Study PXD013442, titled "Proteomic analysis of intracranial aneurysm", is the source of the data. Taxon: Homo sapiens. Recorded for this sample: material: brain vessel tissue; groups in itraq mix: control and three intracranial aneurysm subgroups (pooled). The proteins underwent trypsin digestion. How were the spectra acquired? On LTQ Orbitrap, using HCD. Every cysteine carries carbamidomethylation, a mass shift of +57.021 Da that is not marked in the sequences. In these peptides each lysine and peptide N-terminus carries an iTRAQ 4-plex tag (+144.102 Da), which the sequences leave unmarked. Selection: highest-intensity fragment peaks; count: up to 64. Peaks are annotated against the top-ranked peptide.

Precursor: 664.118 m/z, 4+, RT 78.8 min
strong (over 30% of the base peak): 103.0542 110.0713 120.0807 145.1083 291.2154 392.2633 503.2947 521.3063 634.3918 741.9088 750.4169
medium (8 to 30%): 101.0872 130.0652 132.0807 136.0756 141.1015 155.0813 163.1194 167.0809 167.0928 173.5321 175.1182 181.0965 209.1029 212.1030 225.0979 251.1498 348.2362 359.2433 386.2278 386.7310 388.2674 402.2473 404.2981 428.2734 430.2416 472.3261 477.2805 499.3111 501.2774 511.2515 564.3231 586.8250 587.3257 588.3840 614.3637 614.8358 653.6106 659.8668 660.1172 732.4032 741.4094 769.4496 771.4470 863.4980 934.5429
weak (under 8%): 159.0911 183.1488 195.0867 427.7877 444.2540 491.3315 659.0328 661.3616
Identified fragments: 291.2154 (y1); 392.2633 (y2); 521.3063 (y3); 634.3918 (y4); 771.4470 (y5); 386.2278 (y5^2); 614.8358 (y10^2); 741.4094 (y13^2); 359.2433 (b2); 472.3261 (b3); 750.4169 (b5); 863.4980 (b6); 934.5429 (b7); 586.8250 (b9^2); 503.2947 (y3-H2O); 477.2805 (y7-H2O^2); 732.4032 (b5-H2O); 659.8668 (precursor-NH3^4); 155.0813 (PG internal); 209.1029 (AH internal); 225.0979 (SH internal); 251.1498 (HI internal); 511.2515 (PGVAAD internal); 110.0713 (imm. H); 136.0756 (imm. Y); 145.1083 (intact tag); 587.3257 (b9^2 M+1); 660.1172 (precursor-NH3^4 M+1); 741.9088 (y13^2 M+1)
Candidates, best first:
* LTLYDIAHTPGVAADLSHIETK (confidence 99%)
Calculated monoisotopic mass: 2652.4367 Da | Cleavages seen: 12 of 21 | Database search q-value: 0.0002 | Protein: Malate dehydrogenase, mitochondrial (MDH2, P40926) | Location: 53-74 | Species: Homo sapiens | Residues the ladder does not order: L1-T2, Y4-D5, H8-T9, P10-V12, A13-S17